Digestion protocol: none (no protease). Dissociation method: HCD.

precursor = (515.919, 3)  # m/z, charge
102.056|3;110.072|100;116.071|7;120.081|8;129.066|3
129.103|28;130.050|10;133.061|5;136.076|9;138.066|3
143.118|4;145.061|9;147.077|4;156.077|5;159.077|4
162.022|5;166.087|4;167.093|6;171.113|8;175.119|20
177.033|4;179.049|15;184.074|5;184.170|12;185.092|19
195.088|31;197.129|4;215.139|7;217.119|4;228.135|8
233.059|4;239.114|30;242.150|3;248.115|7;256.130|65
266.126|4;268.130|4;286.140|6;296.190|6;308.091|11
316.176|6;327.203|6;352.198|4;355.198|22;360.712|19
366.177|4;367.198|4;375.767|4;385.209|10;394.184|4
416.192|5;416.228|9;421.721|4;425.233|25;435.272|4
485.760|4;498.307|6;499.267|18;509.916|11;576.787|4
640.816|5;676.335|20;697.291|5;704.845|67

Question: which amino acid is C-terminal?
R = arginine.

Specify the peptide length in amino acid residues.
13 amino acid residues.

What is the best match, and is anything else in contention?
HGAQTSDEERFLR 99%

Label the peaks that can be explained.
y1 175.119 | y3 435.272 | y4^2+ 296.190 | y5^2+ 360.712 | y6^2+ 425.233 | y9^2+ 576.787 | y10^2+ 640.816 | y11^2+ 676.335 | y12^2+ 704.845 | b2 195.088 | b3 266.126 | b4 394.184 | b7 697.291 | y5-17^2+ 352.198 | y6-18^2+ 416.228 | b5-18^2+ 239.114 | a2 167.093 | prec-18^3+ 509.916 | internal-GA 129.066 | imm E 102.056 | imm H 110.072 | imm F 120.081

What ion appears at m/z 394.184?
m/z: 394.184 | Ion: b4 | Description: the first 4 residues (HGAQ), charge 1+